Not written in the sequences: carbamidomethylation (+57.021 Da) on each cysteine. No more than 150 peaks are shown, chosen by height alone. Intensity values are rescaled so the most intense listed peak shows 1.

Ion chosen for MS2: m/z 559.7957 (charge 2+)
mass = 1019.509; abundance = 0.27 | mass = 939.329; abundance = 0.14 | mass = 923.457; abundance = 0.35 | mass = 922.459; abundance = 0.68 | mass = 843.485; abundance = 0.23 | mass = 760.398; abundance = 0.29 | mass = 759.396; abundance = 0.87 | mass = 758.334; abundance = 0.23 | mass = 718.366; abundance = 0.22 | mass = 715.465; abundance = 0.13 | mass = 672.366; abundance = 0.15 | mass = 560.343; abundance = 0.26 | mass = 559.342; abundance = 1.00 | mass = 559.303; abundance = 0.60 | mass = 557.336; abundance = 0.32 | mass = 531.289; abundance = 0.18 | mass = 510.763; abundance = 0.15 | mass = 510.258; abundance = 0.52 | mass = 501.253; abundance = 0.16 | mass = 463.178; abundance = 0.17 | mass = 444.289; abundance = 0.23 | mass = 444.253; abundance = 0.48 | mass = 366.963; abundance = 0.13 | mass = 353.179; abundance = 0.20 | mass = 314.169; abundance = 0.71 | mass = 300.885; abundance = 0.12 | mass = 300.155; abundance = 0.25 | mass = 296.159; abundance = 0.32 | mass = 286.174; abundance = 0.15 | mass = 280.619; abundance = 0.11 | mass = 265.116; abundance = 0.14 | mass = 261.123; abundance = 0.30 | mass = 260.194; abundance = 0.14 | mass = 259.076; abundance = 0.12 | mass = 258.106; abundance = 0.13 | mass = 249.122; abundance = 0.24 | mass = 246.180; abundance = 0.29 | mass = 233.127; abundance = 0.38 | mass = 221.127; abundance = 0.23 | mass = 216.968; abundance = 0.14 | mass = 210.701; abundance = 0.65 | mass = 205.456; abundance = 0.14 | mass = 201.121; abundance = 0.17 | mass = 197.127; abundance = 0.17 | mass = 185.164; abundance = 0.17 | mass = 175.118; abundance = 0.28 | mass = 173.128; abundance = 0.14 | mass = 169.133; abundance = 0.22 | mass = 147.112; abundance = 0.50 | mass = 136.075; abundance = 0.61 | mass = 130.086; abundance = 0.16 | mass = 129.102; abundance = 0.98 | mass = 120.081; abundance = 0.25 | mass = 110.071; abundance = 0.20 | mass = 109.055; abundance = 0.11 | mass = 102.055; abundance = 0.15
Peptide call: VPYSDIPATR, 0.99
Monoisotopic mass: 1117.5768 Da
Explained intensity: 34%
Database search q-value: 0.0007
Measured neutral mass: 1117.577 Da
Residues the ladder does not order: P7-T9
Assigned peaks: 136.075 -> imm Y | 169.133 -> a2 | 175.118 -> y1 | 197.127 -> b2 | 444.253 -> y4 | 463.178 -> internal PYSD | 501.253 -> y9-H2O++ | 510.258 -> y9++ | 510.763 -> y9++ 13C | 557.336 -> y5 | 672.366 -> y6 | 759.396 -> y7 | 760.398 -> y7 13C | 922.459 -> y8 | 923.457 -> y8 13C | 1019.509 -> y9

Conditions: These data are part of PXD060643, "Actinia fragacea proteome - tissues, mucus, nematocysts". Species of origin: Actinia fragacea. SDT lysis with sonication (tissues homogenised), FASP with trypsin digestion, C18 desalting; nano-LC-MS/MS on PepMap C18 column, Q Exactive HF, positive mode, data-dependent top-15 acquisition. Recorded for this sample: extract: SDT buffer protein extract, trypsin digest. Proteolysis: trypsin. Measured on Q Exactive HF.